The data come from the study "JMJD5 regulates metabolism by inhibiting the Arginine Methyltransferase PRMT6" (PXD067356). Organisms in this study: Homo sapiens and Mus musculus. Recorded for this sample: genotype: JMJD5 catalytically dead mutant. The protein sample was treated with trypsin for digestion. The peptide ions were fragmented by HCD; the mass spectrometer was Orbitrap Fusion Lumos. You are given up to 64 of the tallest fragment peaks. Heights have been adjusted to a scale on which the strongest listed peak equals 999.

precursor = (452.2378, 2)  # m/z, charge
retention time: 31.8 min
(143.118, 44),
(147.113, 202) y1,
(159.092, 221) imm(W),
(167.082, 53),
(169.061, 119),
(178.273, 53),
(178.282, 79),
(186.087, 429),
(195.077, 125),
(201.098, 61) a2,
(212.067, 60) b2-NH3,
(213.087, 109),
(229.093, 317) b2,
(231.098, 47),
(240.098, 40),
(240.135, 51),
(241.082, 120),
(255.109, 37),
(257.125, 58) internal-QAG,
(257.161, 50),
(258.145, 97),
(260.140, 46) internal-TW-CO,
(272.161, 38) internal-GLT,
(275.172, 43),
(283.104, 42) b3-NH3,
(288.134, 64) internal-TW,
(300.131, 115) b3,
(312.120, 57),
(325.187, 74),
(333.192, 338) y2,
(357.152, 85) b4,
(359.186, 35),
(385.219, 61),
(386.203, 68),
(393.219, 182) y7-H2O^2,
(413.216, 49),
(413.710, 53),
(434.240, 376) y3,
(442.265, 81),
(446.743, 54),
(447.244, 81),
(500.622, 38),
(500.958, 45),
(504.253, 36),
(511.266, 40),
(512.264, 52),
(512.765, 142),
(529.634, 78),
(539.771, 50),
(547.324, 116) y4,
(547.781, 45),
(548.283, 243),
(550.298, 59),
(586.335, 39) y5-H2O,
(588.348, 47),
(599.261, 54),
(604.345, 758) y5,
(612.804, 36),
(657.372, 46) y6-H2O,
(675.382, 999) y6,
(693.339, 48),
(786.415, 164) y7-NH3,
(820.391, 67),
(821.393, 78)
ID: [+43.0058]-GQAGLTWK
Match confidence: 0.85
Not ruled out: none of these, 0.15
Modified residues: carbamylation on the N-terminus
Share of listed intensity explained: 57%
From protein: MRN complex-interacting protein (MRNIP, Q6NTE8)
Location: 180-187
Residues whose order the peaks leave open: G1-Q2